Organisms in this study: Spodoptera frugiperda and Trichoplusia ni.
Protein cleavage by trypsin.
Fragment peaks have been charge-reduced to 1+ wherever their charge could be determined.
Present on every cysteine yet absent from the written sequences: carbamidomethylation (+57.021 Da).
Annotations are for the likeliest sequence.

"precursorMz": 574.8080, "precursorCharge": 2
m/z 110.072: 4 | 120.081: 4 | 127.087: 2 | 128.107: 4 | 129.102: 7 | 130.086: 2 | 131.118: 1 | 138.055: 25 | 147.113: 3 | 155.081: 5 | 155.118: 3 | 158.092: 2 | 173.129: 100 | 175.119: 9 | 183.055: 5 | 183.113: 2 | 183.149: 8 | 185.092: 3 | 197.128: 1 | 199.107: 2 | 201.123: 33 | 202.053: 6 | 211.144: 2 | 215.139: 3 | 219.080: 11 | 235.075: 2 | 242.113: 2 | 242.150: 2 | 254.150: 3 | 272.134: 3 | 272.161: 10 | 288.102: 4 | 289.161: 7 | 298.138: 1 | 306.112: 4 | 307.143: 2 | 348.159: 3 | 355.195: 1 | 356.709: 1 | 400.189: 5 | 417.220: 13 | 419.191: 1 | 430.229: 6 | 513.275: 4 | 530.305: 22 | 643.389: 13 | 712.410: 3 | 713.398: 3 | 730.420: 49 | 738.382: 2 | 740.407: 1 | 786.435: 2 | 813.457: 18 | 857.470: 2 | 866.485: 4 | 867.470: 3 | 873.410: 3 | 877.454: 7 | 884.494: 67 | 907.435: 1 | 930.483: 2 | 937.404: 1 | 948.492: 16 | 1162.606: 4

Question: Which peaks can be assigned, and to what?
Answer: 158.092 is y1-17, 173.129 is a2, 175.119 is y1, 183.113 is b2-18, 201.123 is b2, 219.080 is int. AM(ox), 235.075 is int. M(ox)S, 242.150 is int. LQ, 254.150 is b3-18, 272.134 is y2-17, 272.161 is b3, 288.102 is int. AM(ox)S-18, 289.161 is y2, 306.112 is int. AM(ox)S, 348.159 is int. M(ox)SL, 355.195 is b4-64, 356.709 is y6-18^2, 417.220 is y3, 419.191 is b4, 430.229 is y7-18^2, 513.275 is y4-17, 530.305 is y4, 643.389 is y5, 712.410 is y6-18, 713.398 is y6-17, 730.420 is y6, 813.457 is y7-64, 877.454 is y7, 884.494 is y8-64, 930.483 is y8-18, 948.492 is y8

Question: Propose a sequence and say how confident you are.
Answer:
1. TVAM(ox)SLLQNR, 0.99

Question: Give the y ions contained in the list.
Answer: y1, y2, y3, y4, y5, y6, y7 and y8.